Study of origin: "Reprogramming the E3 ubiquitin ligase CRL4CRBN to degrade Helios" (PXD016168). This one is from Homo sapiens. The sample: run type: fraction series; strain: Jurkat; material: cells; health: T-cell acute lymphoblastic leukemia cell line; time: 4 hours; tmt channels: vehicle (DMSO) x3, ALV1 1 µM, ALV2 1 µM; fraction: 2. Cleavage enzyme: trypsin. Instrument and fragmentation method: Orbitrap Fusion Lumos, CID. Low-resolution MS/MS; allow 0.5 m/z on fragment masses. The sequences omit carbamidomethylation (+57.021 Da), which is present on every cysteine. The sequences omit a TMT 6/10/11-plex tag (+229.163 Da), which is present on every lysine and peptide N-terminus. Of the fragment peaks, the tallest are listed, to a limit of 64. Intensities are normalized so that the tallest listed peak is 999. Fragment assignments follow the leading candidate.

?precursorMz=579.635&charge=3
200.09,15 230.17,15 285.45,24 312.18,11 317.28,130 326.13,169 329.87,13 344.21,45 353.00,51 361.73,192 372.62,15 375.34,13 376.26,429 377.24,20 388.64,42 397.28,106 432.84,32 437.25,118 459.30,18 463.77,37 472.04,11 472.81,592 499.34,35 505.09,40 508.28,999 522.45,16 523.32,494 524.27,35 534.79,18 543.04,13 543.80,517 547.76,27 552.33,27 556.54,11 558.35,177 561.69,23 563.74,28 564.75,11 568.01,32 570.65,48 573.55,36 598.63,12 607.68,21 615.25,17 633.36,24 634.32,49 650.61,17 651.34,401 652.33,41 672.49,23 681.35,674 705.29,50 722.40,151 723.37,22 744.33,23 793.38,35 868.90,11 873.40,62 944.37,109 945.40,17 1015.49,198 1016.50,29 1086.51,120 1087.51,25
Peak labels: 376.26 y1, 523.32 y2, 651.34 y3, 326.13 y3++, 722.40 y4, 361.73 y4++, 793.38 y5, 397.28 y5++, 432.84 y6++, 561.69 y8++, 744.33 b4, 873.40 b5, 437.25 b5++, 944.37 b6, 472.81 b6++, 1015.49 b7, 508.28 b7++, 1086.51 b8, 543.80 b8++, 607.68 b9++, 681.35 b10++, 633.36 y3-H2O, 634.32 y3-NH3, 705.29 y4-NH3, 463.77 b6-H2O++, 499.34 b7-H2O++, 672.49 b10-H2O++, 377.24 y1 iso1, 524.27 y2 iso1, 652.33 y3 iso1, 723.37 y4 iso1, 945.40 b6 iso1, 1016.50 b7 iso1, 1087.51 b8 iso1
First choice: QQEEEAAAQM[Oxidation]K (prob. 99%)
Molecular formula: C66[13C]8H123N17[15N]2O26S | Matched intensity: 86% | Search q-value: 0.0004 | Neutral mass: 1735.883 Da | Order taken from the database: Q1-E3